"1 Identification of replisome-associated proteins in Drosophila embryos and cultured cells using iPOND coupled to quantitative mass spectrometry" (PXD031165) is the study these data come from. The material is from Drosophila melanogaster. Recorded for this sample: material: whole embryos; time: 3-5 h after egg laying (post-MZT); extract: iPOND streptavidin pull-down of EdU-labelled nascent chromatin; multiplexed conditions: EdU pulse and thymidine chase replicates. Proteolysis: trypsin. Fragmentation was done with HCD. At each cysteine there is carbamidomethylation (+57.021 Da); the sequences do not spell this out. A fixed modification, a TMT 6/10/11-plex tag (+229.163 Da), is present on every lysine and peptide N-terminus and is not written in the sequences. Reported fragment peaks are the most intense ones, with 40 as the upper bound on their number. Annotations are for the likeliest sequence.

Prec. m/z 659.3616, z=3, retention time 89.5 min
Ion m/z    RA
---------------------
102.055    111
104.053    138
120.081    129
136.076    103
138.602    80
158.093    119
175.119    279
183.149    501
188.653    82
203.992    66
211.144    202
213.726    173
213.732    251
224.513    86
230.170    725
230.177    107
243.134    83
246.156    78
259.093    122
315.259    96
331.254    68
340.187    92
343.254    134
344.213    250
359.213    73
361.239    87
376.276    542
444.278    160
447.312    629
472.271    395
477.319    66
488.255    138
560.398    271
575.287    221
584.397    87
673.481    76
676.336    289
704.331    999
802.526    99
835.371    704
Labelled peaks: 376.276 [y1 +K]; 447.312 [y2 +A]; 560.398 [y3 +L]; 673.481 [y4 +L]; 802.526 [y5 +E]; 359.213 [b1 +E]; 488.255 [b2 +E]; 575.287 [b3 +S]; 704.331 [b4 +E]; 835.371 [b5 +M]; 676.336 [a4]; 183.149 [int(PI-CO)]; 211.144 [int(PI)]; 243.134 [int(IE)]; 259.093 [int(EE)]; 340.187 [int(PIE)]; 102.055 [imm(E)]; 104.053 [imm(M)]; 230.170 [whole tag]
Sequence: EESEMPIEELLAK (secure)
Mods: only the fixed ones
Monoisotopic mass: 1975.0589 Da
Share of listed intensity explained: 67%
Backbone bonds with an ion: 10 of 12
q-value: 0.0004
Neutral mass: 1975.063 Da
Order not fixed by the main ion series: P6-E8